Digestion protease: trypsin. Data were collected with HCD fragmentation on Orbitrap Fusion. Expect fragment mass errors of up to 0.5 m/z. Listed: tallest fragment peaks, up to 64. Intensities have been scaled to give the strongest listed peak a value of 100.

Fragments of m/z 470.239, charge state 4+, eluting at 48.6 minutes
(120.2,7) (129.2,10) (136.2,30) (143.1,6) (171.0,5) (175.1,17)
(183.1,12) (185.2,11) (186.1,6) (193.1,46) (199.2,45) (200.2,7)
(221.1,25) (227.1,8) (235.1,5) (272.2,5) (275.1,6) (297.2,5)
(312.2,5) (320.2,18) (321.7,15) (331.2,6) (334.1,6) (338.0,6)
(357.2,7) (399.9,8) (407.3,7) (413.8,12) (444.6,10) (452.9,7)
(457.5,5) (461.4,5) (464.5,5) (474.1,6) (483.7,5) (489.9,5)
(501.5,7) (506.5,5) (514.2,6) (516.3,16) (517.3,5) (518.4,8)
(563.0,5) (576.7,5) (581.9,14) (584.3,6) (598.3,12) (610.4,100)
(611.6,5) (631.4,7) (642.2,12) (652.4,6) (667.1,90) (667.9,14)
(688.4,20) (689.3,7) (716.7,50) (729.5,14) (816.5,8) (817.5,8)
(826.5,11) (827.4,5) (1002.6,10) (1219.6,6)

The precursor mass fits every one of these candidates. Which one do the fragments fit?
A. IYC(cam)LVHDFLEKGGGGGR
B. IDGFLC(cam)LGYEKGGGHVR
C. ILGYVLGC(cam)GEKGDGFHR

C.

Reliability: 0.99
Fragment annotation:
- y1 +R, 175.1
- y2 +H, 312.2
- y4 +GF, 516.3
- y5 +D, 631.4
- y6 +G, 688.4
- y7 +K, 816.5
- y9 +GE, 1002.6
- y10 2+ +C(cam), 581.9
- y11 +G, 1219.6
- y11 2+, 610.4
- y12 2+ +L, 667.1
- y15 2+ +GYV, 826.5
- b2 +IL, 227.1
- a2, 199.2
- a5, 518.4
- y13 2+ or b7, 716.7
- immonium F, 120.2
- immonium Y, 136.2
- y4 isotope, 517.3
- y6 isotope, 689.3